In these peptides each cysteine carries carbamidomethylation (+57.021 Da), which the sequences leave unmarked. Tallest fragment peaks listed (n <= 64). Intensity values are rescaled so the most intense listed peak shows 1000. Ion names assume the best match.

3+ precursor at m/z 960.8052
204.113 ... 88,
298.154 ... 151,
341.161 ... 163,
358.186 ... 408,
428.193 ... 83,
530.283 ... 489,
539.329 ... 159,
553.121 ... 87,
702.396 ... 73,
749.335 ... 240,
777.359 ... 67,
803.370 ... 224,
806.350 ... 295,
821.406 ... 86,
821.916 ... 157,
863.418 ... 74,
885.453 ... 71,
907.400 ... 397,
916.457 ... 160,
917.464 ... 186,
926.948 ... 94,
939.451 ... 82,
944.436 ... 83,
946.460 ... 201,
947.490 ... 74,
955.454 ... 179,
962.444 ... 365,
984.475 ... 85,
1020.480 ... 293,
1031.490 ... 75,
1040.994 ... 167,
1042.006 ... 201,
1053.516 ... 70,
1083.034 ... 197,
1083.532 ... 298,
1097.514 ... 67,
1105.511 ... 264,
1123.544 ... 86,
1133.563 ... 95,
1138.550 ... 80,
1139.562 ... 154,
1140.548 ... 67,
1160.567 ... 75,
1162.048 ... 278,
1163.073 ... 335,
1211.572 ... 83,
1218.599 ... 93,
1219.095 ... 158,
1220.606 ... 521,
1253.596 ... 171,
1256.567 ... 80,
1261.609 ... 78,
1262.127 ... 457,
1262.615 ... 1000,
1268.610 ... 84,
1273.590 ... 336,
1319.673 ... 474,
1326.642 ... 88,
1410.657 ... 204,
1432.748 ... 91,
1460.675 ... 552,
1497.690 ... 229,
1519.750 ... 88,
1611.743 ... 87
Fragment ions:
- 530.28: y4
- 803.37: y7
- 916.46: y8
- 1031.49: y9
- 1273.59: y12
- 1410.66: y13
- 1497.69: y14
- 749.34: y14++
- 1040.99: y19++
- 1105.51: y20++
- 1162.05: y21++
- 1218.60: y22++
- 1262.13: y23++
- 358.19: b2
- 1083.03: b19++
- 1211.57: b22++
- 1256.57: y12-NH3
- 917.46: y17-H2O++
- 341.16: b2-NH3
- 428.19: b3-NH3
- 1139.56: b9-H2O
- 1140.55: b9-NH3
- 1253.60: b10-NH3
- 1083.53: b19++ iso1
- 1219.10: y22++ iso1
Candidate: [Carbamyl]-WKSLLENDQLLSHGGQDLSADAFHR
Match confidence: very high
Modified residues: carbamylation on the N-terminus; Mass error: -0.5 ppm; Bond coverage: 14 of 24; Species: Homo sapiens; Residues the ladder does not order: W1-K2, N7-L11, G14-Q16, A20-D21, F23-R25

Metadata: organism=Homo sapiens. Experimental condition: strain: LoVo. Proteolytic enzyme: trypsin. Fragmentation was done with HCD.